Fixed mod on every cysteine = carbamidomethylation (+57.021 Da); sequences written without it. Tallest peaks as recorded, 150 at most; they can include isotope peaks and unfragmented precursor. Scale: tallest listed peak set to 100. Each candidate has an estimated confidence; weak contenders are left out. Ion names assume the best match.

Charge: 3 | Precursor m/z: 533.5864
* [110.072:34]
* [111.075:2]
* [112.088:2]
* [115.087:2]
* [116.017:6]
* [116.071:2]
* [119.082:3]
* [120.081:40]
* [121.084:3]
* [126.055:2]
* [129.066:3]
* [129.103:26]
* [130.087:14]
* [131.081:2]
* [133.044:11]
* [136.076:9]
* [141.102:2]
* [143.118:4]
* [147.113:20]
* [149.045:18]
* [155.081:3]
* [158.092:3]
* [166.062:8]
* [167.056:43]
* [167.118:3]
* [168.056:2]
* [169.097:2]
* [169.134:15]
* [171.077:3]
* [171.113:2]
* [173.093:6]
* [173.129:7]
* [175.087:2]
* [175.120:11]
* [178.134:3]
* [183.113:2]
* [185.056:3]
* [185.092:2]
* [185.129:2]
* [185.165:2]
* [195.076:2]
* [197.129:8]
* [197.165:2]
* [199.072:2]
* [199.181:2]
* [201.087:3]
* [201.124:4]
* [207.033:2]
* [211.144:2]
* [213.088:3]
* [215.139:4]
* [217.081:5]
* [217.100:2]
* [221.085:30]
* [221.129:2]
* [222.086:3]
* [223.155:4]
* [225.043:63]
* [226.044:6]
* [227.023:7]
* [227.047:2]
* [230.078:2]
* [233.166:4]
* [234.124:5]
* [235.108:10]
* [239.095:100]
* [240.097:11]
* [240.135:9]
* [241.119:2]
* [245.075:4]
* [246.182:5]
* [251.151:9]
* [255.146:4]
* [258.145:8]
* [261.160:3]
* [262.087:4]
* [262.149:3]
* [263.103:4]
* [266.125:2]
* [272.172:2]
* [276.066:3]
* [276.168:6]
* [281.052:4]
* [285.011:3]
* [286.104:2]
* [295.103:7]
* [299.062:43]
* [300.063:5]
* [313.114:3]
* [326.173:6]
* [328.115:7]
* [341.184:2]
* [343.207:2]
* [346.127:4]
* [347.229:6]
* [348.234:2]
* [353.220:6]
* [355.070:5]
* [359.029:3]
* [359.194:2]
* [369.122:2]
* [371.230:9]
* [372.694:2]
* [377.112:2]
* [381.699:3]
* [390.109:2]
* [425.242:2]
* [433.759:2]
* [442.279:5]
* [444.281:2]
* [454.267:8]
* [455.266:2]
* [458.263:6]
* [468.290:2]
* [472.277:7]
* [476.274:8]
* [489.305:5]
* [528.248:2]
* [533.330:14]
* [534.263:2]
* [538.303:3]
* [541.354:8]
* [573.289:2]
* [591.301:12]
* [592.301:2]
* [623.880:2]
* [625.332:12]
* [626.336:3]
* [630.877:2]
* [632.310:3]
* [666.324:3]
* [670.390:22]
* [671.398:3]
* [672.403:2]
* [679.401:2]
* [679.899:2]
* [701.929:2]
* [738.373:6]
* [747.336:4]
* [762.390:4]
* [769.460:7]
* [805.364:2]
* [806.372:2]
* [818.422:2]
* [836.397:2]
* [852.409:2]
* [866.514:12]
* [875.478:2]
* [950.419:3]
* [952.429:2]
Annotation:
  120.081 imm(F)
  121.084 imm(F) isotope
  129.103 y1-H2O
  130.087 y1-NH3
  133.044 imm(C(cam))
  147.113 y1
  240.135 b2-H2O
  241.119 b2-NH3
  246.182 y2
  258.145 b2
  347.229 y3
  348.234 y3 isotope
  353.220 b3-H2O
  371.230 b3
  444.281 a4
  454.267 b4-H2O
  455.266 b4-H2O isotope
  458.263 y4-H2O
  472.277 b4
  476.274 y4
  573.289 y5-H2O
  591.301 y5
  592.301 y5 isotope
  632.310 b5
  738.373 y6
  747.336 b6
  852.409 y7
  950.419 y8-NH3
Leading candidate: KEITCDNFDETVK
Estimated confidence: firm
Modifications: only the fixed ones; Monoisotopic mass: 1597.7294 Da; Error: +5.0 ppm; Share of listed intensity explained: 22%; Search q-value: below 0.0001; Protein match: Structural maintenance of chromosomes flexible hinge domain-containing protein 1 (SMCHD1, A6NHR9); Order not fixed by the main ion series: K1-E2

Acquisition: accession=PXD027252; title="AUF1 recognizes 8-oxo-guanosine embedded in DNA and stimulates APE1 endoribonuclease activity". The sample analysed here came from Homo sapiens. Proteins were digested with trypsin. Run on Q Exactive, fragmented with HCD.